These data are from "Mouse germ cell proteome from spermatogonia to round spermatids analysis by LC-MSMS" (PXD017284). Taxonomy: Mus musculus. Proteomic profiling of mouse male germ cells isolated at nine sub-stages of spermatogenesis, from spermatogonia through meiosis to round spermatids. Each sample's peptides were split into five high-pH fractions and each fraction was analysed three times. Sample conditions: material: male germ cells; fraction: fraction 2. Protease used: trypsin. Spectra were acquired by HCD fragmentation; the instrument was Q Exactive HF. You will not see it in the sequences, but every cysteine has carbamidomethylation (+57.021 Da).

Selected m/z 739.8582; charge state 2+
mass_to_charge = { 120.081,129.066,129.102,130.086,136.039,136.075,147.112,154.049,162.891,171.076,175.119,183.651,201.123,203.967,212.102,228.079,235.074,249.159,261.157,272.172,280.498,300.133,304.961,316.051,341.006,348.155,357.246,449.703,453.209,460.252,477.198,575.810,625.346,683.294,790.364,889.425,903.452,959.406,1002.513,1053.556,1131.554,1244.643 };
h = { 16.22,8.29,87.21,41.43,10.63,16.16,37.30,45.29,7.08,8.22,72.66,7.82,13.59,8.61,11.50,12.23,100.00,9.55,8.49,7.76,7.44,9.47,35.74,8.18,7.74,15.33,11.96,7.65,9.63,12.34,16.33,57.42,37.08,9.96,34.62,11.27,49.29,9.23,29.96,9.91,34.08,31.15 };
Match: SM(+15.99)IEVLNTDSTPR, 0.99
Modified residues: oxidation on M2; Chemical formula: C60H103N17O24S; Calculated monoisotopic mass: 1477.7083 Da; Cleavages seen: 8 of 12; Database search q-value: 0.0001; Protein match: Tetratricopeptide repeat domain 13 (Ttc13, A0A1L1SSC7); Protein positions: 827-839; Observed mass: 1477.702 Da
Marked peaks:
* 171.076 = b2-CH4SO
* 175.119 = y1
* 235.074 = b2
* 272.172 = y2
* 348.155 = b3
* 460.252 = y4
* 477.198 = b4
* 790.364 = y7
* 903.452 = y8
* 1002.513 = y9
* 1131.554 = y10
* 1244.643 = y11